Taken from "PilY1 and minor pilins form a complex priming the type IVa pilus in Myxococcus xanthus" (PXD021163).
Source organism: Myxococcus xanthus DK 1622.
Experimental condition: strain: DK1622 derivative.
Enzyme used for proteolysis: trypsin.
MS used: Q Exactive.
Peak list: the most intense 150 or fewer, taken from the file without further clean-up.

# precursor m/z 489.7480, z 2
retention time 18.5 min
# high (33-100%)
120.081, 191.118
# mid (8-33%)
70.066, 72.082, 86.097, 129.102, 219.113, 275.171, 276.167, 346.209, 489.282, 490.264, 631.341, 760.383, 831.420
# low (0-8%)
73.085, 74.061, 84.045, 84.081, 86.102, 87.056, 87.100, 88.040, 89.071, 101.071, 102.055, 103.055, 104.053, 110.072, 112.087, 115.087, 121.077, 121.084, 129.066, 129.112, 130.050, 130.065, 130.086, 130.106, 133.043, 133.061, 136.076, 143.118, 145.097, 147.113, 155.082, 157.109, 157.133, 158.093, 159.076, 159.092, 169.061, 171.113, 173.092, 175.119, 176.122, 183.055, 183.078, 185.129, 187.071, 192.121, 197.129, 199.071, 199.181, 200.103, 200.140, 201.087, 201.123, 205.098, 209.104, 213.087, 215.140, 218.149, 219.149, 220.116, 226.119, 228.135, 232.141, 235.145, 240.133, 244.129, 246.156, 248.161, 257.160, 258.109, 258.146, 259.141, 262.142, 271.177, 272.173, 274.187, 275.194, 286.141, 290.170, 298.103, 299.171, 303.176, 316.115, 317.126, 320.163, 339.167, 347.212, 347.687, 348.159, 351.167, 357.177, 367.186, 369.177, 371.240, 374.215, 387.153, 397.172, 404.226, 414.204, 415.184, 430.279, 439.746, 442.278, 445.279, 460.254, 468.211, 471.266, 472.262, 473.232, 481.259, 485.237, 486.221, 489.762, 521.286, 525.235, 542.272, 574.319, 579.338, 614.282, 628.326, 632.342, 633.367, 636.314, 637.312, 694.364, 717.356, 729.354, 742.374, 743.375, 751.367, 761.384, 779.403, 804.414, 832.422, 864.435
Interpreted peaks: 147.113: y1 +K, 218.149: y2 +A, 275.171: y3 +G, 346.209: y4 +A, 445.279: y5 +V, 574.319: y6 +E, 631.341: y7 +G, 760.383: y8 +E, 831.420: y9 +A, 219.113: b2 +FA, 348.159: b3 +E, 129.102: y1-H2O, 130.086: y1-NH3, 200.140: y2-H2O, 201.123: y2-NH3, 257.160: y3-H2O, 258.146: y3-NH3, 742.374: y8-H2O, 191.118: a2, 320.163: a3, 101.071: AG-CO internal, 129.066: AG internal, 143.118: VA-CO internal, 159.076: EG-CO internal, 169.061: EG-H2O internal, 171.113: VA internal, 173.092: AE-CO internal, 183.078: AE-H2O internal, 187.071: EG internal, 200.103: AGA internal, 201.087: AE internal, 228.135: VAG internal, 258.109: AEG internal, 286.141: GEV internal, 298.103: EGE-H2O internal, 299.171: VAGA internal, 316.115: EGE internal, 357.177: GEVA internal, 387.153: AEGE internal, 415.184: EGEV internal, 72.082: imm. V, 84.045: imm. E-H2O, 84.081: imm. K-NH3, 102.055: imm. E, 120.081: imm. F, 73.085: imm. V M+1, 121.084: imm. F M+1, 192.121: a2 M+1, 220.116: b2 M+1, 347.212: y4 M+1, 632.342: y7 M+1, 743.375: y8-H2O M+1, 761.384: y8 M+1, 832.422: y9 M+1
Candidates, best first:
  FAEGEVAGAK: confident
Formula: C43H67N11O15
Monoisotopic mass: 977.4818 Da
Error: -0.4 ppm
Share of listed intensity explained: 65%
Cleavages seen: 9 of 9
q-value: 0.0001
From protein: Aminomethyltransferase (gcvT, Q1D7X4)
Position in protein: 172-181
Organism: Myxococcus xanthus
Measured neutral mass: 977.481 Da